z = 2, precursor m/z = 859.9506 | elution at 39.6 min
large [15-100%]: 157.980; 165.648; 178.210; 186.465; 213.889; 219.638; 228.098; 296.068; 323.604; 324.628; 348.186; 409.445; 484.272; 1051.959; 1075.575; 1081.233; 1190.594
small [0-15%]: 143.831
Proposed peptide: ASSIAVDGGTAASGILGSGK
Certainty: low, 60%
Observed mass: 1717.887 Da
Annotated peaks:
| m/z | ion |
|---|---|
| 1190.59 | y14 |
| 1075.58 | y13 |
| 348.19 | y4 |
| 228.10 | b3-H2O |

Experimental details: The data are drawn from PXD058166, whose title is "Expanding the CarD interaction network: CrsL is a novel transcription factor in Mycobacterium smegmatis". Organism of origin: Mycolicibacterium smegmatis. Anti-FLAG M2 resin immunoprecipitation from lysates, elution with 3x FLAG peptide, tryptic digestion; nanoLC on Acclaim PepMap100 50 cm column coupled to Orbitrap Fusion Lumos, label-free. Sample details: material: cells; genotype: ApeB-FLAG; treatment: anhydrotetracycline induction; dose: 10 ng/mL anhydrotetracycline; time: exponential phase (6 h); medium: Middlebrook 7H9 with 0.2% glycerol and 0.05% Tween 80; extract: anti-FLAG immunoprecipitation eluate. Enzymatic digestion was performed using trypsin. Fragmentation by HCD; spectra measured on Orbitrap Fusion Lumos.